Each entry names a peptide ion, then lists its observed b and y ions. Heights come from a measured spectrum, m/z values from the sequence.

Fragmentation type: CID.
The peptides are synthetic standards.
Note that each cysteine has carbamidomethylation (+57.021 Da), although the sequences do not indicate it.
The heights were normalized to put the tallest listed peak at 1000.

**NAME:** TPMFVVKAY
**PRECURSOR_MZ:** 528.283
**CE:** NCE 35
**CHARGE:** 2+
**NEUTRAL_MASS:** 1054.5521
        mz     height        ion
   182.081        470         y1
   199.108        120         b2
   253.118        210         y2
   330.148        130         b3
   363.713         30       y6++
   381.213        370         y3
   402.228         20       b7++
   429.233        630       y7++
   437.746        380       b8++
   477.217       1000         b4
   480.282        480         y4
   576.285        250         b5
   579.350        770         y5
   675.353        260         b6
   726.419        760         y6
   803.448        250         b7
   857.459        440         y7
   874.486        450         b8
   954.512         10         y8
END

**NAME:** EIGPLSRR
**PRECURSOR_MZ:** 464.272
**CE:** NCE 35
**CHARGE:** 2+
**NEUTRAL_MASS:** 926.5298
        mz     height        ion
   175.119         90         y1
   243.134         10         b2
   314.698         90       y5++
   343.209        260       y6++
   399.751       1000       y7++
   418.252         20         y3
   628.389         20         y5
   685.410         60         y6
   753.425        100         b7
END

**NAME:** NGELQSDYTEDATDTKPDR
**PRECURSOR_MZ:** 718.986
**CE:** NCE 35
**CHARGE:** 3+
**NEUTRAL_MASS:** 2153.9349
        mz     height        ion
   301.114        170         b3
   308.674         10       y5++
   387.199         40         y3
   414.198        100         b4
   452.230         20       y8++
   509.744         10       y9++
   515.294         20         y4
   542.257         60         b5
   574.265         20      y10++
   616.341         50         y5
   624.789         60      y11++
   629.289         10         b6
   706.320         90      y12++
   744.316         20         b7
   763.834        180      y13++
   807.350        850      y14++
   871.379        590      y15++
   903.453         10         y8
   927.921       1000      y16++
   990.919         20      b18++
   992.443        110      y17++
  1020.953         20      y18++
END

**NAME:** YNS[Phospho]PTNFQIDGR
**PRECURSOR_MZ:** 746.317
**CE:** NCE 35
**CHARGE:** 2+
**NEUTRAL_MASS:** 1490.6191
        mz     height        ion
   232.140        390         y2
   278.114        240         b2
   347.167        730         y3
   425.214         10       y7++
   445.112        320         b3
   460.251        430         y4
   475.738         20       y8++
   524.265        200       y9++
   542.165         30         b4
   588.310        720         y5
   607.764        140      y10++
   643.212        110         b5
   664.785         90      y11++
   735.378        860         y6
   757.255        100         b6
   849.421        270         y7
   904.324         60         b7
   950.469         60         y8
  1032.382         50         b8
  1047.522       1000         y9
  1145.466         80         b9
  1214.520        150        y10
  1260.493        240        b10
  1317.515         20        b11
END

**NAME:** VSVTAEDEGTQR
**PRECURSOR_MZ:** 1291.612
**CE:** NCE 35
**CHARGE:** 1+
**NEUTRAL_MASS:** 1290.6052
        mz     height        ion
   461.247        300         y4
   587.304         10         b6
   590.289       1000         y5
   702.330         10         b7
   705.316        310         y6
   834.359         20         y7
   905.396         50         y8
   989.442         30        b10
  1006.444         70         y9
  1105.512        100        y10
  1117.501        130        b11
  1192.544         20        y11
END

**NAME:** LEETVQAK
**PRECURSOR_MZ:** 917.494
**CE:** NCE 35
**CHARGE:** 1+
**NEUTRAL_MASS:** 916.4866
        mz     height        ion
   346.208        420         y3
   372.177        180         b3
   445.277        250         y4
   473.224        130         b4
   546.325        660         y5
   572.293        280         b5
   675.367       1000         y6
   700.351        210         b6
   771.388        510         b7
   804.410         90         y7
END

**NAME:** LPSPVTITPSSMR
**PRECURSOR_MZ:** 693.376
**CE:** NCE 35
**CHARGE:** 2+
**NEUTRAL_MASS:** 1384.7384
        mz     height        ion
   211.144         50         b2
   298.176        210         b3
   306.159         10         y2
   339.666         30       y6++
   393.191         70         y3
   395.229         30         b4
   396.208         20       y7++
   446.731         30       y8++
   480.223        130         y4
   494.297        130         b5
   496.266         80       y9++
   544.792        690      y10++
   577.276        660         y5
   588.308        390      y11++
   595.345        110         b6
   636.834        660      y12++
   678.324       1000         y6
   708.429         70         b7
   791.408        440         y7
   809.477        100         b8
   892.456        970         y8
   906.529         20         b9
   991.524        140         y9
   993.562         30        b10
  1080.594         20        b11
  1088.577        740        y10
  1175.609        440        y11
  1211.634         40        b12
  1272.662         20        y12
END

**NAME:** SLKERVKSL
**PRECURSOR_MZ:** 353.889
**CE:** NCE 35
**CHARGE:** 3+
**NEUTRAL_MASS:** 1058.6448
        mz     height        ion
   132.102         20         y1
   174.118         30       y3++
   201.123         90         b2
   219.134         30         y2
   301.703         30       y5++
   307.685         30       b5++
   366.224         50       y6++
   421.266        390       b7++
   430.272       1000       y7++
   446.297         60         y4
   458.261         10         b4
   464.782        110       b8++
   486.814         60       y8++
END

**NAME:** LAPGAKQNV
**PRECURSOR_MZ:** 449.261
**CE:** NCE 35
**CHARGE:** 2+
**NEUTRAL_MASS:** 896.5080
        mz     height        ion
   185.128         20         b2
   357.201       1000       y7++
   390.722         20       b8++
   713.394         60         y7
END

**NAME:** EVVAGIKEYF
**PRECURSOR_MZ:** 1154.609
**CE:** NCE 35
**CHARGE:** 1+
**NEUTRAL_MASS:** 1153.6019
        mz     height        ion
   399.224         20         b4
   456.245         50         b5
   569.329        250         b6
   586.287        450         y4
   697.424         70         b7
   699.371         80         y5
   756.393        220         y6
   826.467        650         b8
   827.430        290         y7
   926.498        160         y8
   989.530       1000         b9
  1025.567         60         y9
END

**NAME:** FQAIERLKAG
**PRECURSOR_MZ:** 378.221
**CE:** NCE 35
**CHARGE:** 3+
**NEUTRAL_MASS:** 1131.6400
        mz     height        ion
   147.076         10         y2
   272.682         20       y5++
   276.134        180         b2
   337.203         20       y6++
   347.171         30         b3
   393.745         50       y7++
   429.264       1000       y8++
   429.745        410       b7++
   460.255         10         b4
   493.293        130       y9++
   493.793        100       b8++
   673.399         20         y6
END